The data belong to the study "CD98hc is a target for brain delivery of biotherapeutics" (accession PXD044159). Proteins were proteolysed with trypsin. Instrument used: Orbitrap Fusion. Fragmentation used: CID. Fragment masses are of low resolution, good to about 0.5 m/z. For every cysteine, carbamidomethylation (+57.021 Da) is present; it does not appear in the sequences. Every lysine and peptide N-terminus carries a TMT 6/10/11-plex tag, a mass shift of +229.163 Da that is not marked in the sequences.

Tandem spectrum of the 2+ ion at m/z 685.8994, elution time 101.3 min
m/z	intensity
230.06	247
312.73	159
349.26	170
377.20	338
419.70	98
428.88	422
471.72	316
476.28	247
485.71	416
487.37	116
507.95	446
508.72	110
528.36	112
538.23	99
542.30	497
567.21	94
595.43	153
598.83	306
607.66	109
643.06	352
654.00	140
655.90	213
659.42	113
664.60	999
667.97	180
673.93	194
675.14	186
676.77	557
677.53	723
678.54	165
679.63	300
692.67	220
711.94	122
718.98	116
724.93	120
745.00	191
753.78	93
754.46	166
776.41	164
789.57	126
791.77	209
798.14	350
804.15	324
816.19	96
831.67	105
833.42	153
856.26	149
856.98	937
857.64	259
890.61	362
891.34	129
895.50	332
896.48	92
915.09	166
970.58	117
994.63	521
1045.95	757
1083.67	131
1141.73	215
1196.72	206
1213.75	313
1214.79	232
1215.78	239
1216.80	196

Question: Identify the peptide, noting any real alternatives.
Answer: FVWNGHLLR, 0.99

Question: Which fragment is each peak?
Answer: 349.26 = a1, 377.20 = b1, 476.28 = b2, 485.71 = b6^2, 538.23 = y4, 542.30 = b7^2, 595.43 = y5, 598.83 = b8^2, 676.77 = parent-H2O^2, 776.41 = b4, 833.42 = b5, 895.50 = y7, 896.48 = y7 iso1, 970.58 = b6, 994.63 = y8, 1083.67 = b7, 1196.72 = b8

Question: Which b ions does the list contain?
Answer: b1, b2, b4, b5, b6, b7 and b8.

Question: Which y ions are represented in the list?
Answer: y4, y5, y7 and y8.

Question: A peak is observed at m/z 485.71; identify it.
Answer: The peak at m/z 485.71 comes from b6^2, that is, the first 6 residues (FVWNGH), charge 2+.